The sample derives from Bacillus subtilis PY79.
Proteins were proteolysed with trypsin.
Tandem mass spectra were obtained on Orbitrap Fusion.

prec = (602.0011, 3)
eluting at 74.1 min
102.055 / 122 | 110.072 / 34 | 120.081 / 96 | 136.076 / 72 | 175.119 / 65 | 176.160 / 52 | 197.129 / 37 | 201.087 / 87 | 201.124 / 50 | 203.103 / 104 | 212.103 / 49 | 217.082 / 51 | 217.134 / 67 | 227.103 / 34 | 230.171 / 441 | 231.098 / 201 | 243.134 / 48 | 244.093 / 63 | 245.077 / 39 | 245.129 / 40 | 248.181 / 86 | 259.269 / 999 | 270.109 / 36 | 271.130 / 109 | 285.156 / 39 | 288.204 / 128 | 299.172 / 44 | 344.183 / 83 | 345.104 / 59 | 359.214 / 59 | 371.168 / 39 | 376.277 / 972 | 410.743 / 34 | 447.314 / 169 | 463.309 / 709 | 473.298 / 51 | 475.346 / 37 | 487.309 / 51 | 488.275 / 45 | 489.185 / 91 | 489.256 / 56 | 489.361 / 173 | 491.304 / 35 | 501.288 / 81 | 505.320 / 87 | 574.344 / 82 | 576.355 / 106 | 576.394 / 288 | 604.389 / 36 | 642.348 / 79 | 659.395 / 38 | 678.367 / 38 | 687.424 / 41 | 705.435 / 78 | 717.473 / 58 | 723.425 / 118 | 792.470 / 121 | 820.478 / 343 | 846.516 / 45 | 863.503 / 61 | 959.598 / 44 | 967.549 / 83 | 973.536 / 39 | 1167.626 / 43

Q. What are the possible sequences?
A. TELINAVAEASELSK[TMT6plex] (0.99)

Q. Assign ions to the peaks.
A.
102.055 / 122 imm E | 110.072 / 34 n/a | 120.081 / 96 n/a | 136.076 / 72 n/a | 175.119 / 65 n/a | 176.160 / 52 n/a | 197.129 / 37 n/a | 201.087 / 87 n/a | 201.124 / 50 n/a | 203.103 / 104 a(2) | 212.103 / 49 n/a | 217.082 / 51 n/a | 217.134 / 67 n/a | 227.103 / 34 n/a | 230.171 / 441 cleaved tag | 231.098 / 201 b(2) | 243.134 / 48 n/a | 244.093 / 63 n/a | 245.077 / 39 n/a | 245.129 / 40 n/a | 248.181 / 86 n/a | 259.269 / 999 n/a | 270.109 / 36 n/a | 271.130 / 109 n/a | 285.156 / 39 int NAV | 288.204 / 128 n/a | 299.172 / 44 int INA | 344.183 / 83 b(3) | 345.104 / 59 n/a | 359.214 / 59 n/a | 371.168 / 39 n/a | 376.277 / 972 y(1) | 410.743 / 34 n/a | 447.314 / 169 n/a | 463.309 / 709 y(2) | 473.298 / 51 n/a | 475.346 / 37 n/a | 487.309 / 51 n/a | 488.275 / 45 n/a | 489.185 / 91 n/a | 489.256 / 56 n/a | 489.361 / 173 n/a | 491.304 / 35 n/a | 501.288 / 81 n/a | 505.320 / 87 n/a | 574.344 / 82 n/a | 576.355 / 106 n/a | 576.394 / 288 y(3) | 604.389 / 36 n/a | 642.348 / 79 b(6) | 659.395 / 38 n/a | 678.367 / 38 n/a | 687.424 / 41 y(4)-H2O | 705.435 / 78 y(4) | 717.473 / 58 n/a | 723.425 / 118 n/a | 792.470 / 121 y(5) | 820.478 / 343 n/a | 846.516 / 45 n/a | 863.503 / 61 y(6) | 959.598 / 44 n/a | 967.549 / 83 n/a | 973.536 / 39 n/a | 1167.626 / 43 n/a